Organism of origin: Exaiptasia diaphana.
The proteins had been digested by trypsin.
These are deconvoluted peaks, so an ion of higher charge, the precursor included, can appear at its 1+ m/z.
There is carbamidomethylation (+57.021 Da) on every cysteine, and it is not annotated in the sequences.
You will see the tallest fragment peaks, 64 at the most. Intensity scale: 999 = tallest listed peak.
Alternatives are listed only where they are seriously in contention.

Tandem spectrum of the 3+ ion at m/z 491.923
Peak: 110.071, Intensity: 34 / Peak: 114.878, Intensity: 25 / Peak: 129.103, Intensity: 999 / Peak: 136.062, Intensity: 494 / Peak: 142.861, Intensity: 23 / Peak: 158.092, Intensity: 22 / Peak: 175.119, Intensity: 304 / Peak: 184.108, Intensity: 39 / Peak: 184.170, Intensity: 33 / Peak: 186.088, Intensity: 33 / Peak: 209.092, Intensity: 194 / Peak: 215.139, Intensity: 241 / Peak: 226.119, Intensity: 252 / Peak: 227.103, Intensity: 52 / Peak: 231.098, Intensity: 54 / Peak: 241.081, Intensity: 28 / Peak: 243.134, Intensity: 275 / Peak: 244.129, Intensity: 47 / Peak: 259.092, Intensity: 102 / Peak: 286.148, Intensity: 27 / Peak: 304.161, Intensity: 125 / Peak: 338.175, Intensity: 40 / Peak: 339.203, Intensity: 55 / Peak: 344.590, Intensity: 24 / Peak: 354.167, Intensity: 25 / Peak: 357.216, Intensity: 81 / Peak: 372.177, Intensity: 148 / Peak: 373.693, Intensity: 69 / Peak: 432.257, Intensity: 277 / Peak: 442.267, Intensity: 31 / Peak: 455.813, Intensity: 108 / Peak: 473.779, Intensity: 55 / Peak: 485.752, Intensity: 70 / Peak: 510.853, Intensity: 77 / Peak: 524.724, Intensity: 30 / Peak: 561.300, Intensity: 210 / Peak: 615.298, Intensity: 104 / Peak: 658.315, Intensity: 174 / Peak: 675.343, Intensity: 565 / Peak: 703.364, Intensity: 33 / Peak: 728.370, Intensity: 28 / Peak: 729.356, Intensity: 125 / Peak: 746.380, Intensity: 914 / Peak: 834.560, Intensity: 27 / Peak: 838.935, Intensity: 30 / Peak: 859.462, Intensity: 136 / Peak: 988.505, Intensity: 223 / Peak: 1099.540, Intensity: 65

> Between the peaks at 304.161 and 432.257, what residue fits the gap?
Peak-to-peak difference 128.096; matches lysine (K), residue mass 128.095.

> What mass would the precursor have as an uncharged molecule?
1472.747 Da, calculated as (m/z − 1.00728) × 3.

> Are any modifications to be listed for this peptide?
No modification to report.

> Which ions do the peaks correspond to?
y6 (746.380), y5 (675.343), y1 (175.119), y3 (432.257), int LE (243.134), b2-H2O (226.119), int LE-CO (215.139), y8 (988.505), y4 (561.300), y5-NH3 (658.315), int LEE (372.177), y7 (859.462), y2 (304.161), y6-NH3 (729.356), b5 (615.298), int EE (259.092), b3 (357.216), y8-H2O++ (485.752), y6++ (373.693), y9-H2O (1099.540), b3-H2O (339.203), int EE-CO (231.098), b2-NH3 (227.103), b2 (244.129), y5++ (338.175), int AN (186.088), int EE-H2O (241.081), y2-H2O (286.148), int LEE-H2O (354.167), y1-NH3 (158.092)

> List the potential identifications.
DKLEEIANEKER
Assignment confidence: 98%

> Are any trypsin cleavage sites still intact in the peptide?
The count is 2, after K2 and K10.

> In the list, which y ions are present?
y1, y2, y3, y4, y5, y6, y7 and y8.

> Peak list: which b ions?
b2, b3 and b5.